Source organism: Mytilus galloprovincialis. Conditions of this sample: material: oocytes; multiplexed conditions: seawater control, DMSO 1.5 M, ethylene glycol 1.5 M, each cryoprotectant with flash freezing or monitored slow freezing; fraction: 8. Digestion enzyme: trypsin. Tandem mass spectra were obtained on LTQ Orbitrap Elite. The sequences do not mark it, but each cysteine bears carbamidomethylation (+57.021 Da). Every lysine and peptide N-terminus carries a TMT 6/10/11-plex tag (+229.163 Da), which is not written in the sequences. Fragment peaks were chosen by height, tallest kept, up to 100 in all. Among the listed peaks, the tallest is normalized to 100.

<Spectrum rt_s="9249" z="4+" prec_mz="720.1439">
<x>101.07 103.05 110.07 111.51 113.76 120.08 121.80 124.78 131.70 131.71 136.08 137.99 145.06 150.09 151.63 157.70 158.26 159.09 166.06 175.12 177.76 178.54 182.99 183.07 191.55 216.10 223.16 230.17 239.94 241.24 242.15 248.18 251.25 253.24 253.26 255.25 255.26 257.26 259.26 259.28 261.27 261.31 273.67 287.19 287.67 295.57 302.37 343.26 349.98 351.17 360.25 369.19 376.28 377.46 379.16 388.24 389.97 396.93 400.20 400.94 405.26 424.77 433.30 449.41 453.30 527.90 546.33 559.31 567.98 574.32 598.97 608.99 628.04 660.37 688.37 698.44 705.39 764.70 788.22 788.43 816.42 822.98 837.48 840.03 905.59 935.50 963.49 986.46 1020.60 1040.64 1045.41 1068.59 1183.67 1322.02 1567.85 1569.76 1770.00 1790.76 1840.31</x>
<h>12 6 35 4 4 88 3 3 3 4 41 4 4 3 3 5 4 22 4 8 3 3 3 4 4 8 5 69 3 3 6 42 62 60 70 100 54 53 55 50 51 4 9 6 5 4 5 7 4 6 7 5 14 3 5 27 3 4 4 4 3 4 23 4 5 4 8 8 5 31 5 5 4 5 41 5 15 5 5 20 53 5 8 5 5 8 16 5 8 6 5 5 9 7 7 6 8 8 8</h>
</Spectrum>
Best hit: GTWNQFLSGAYLQYDKNGK 90%
Calculated mass: 2876.5430 Da | Bond coverage: 8 of 18 | Neutral mass: 2876.546 Da | Residues the ladder does not order: L7-N17
Fragment annotation:
- 101.07: immonium Q
- 120.08: immonium F
- 136.08: immonium Y
- 159.09: immonium W
- 216.10: int SGA
- 230.17: cleaved tag
- 287.19: b(1)
- 360.25: a(2)
- 376.28: y(1)
- 379.16: int SGAY
- 388.24: b(2)
- 433.30: y(2)
- 546.33: a(3)
- 574.32: b(3)
- 660.37: a(4)
- 688.37: b(4)
- 788.43: a(5)
- 816.42: b(5)
- 935.50: a(6)
- 963.49: b(6)